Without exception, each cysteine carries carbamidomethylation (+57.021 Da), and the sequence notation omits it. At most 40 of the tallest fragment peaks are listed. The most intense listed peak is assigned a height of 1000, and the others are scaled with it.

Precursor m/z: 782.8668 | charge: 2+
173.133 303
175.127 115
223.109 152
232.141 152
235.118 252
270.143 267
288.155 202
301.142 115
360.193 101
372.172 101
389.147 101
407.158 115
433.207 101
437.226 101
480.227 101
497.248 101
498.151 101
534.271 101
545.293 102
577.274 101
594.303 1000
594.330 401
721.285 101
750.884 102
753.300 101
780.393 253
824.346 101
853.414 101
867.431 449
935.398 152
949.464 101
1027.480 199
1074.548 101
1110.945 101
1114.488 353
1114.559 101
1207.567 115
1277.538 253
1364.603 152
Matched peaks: 232.141 y2; 235.118 int PH; 270.143 b3-H2O; 288.155 b3; 360.193 y3; 433.207 b4-H2O; 480.227 y4-NH3; 497.248 y4; 577.274 y5-NH3; 594.303 y5; 780.393 y7; 867.431 y8; 1027.480 y9; 1114.488 y10; 1277.538 y11; 1364.603 y12
Possible peptides: {"SISYSCSSVPHQGR": "99%"}
Formula: C64H101N21O23S
Calculated mass: 1563.7100 Da
Precursor error: +5.8 ppm
Cleavages seen: 10 of 13
Organism: Mus musculus
Stretches of unproven order: S1-I2, S8-V9, G13-R14

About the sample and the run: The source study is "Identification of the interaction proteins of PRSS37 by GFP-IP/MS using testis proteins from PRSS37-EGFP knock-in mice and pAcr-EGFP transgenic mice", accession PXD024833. The sample was taken from Mus musculus. Sample conditions: material: testis; genotype: PRSS37-EGFP knock-in heterozygous; extract: anti-GFP immunoprecipitation. Digestion protease: trypsin. Acquired on TripleTOF 5600.